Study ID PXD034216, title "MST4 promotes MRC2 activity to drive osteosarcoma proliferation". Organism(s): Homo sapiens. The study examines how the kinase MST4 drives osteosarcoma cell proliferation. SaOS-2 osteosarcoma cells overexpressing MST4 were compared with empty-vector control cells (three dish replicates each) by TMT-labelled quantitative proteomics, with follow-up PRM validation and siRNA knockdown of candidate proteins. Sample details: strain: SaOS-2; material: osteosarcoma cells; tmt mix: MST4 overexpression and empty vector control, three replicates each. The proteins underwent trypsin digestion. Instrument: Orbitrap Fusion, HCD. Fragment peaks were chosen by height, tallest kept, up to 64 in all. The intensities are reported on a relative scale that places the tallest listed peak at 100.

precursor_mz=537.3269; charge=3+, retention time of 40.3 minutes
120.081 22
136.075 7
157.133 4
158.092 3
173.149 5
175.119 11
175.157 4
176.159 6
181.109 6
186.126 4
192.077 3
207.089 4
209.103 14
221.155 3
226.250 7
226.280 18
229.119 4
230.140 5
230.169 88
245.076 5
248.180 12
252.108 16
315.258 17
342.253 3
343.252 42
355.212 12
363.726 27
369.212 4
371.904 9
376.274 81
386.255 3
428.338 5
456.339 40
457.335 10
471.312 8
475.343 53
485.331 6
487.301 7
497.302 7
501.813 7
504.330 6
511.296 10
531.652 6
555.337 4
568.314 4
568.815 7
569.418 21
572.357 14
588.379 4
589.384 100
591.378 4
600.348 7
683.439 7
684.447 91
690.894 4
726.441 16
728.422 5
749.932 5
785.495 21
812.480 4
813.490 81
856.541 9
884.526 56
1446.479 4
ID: [TMT6plex]-IILDEAHNVK[TMT6plex], almost certain, 99%
Precursor mass error: -1.0 ppm | Backbone bonds with an ion: 9 of 9 | Protein: Transcription termination factor 2 (TTF2, Q9UNY4) | Organism: Homo sapiens | Precursor neutral mass: 1608.959 Da | Residues whose order the peaks leave open: none
Explained peaks:
y3+: 589.384
b4+: 684.447
cleaved tag: 230.169
b5+: 813.490
y1+: 376.274
b6+: 884.526
y2+: 475.343
b1+: 343.252
b2+: 456.339
y4++: 363.726
b3+: 569.418
a5+: 785.495
a1+: 315.258
y4+: 726.441
internal HN: 252.108
internal AH: 209.103
y3-NH3+: 572.357
y4-NH3++: 355.212
b7++: 511.296
y2-H2O+: 457.335
y8-H2O++: 568.815
internal AH-CO: 181.109
prec-NH3+++: 531.652
a2+: 428.338
internal DE: 245.076
internal LD: 229.119
b8++: 568.314